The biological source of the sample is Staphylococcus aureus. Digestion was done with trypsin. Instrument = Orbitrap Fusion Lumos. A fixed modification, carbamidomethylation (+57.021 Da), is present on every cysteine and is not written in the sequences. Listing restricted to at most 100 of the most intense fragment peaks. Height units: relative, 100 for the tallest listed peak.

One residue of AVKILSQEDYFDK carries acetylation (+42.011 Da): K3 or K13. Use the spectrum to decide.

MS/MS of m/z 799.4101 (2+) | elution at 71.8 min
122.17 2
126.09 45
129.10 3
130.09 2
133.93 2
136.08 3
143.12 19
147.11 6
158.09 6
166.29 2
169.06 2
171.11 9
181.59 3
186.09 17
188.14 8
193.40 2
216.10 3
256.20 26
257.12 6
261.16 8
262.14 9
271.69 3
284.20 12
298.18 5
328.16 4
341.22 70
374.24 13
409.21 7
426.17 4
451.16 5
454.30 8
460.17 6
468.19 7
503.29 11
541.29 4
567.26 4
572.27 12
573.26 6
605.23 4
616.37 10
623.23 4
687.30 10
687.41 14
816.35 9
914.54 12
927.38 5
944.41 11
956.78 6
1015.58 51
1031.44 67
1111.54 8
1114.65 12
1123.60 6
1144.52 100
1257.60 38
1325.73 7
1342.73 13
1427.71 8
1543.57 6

Localization to K3 is in line with b3 at 341.22, y8 at 1031.44 and y9 at 1144.52; localization to K13 is not. Site = K3; peptide = AVK[Acetyl]ILSQEDYFDK.

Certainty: 90%
Peaks accounted for:
- 1144.52: y9
- 341.22: b3
- 1031.44: y8
- 126.09: imm K(ac)-NH3
- 1257.60: y10
- 256.20: internal-K[Acetyl]I-CO
- 143.12: a2
- 572.27: y4
- 284.20: internal-K[Acetyl]I
- 944.41: y7
- 687.30: y5
- 171.11: b2
- 262.14: y2
- 816.35: y6
- 1427.71: y11
- 454.30: b4
- 409.21: y3
- 460.17: internal-SQED
- 147.11: y1
- 927.38: y7-NH3
- 136.08: imm Y
- 129.10: y1-H2O
- 216.10: internal-SQ
- 130.09: y1-NH3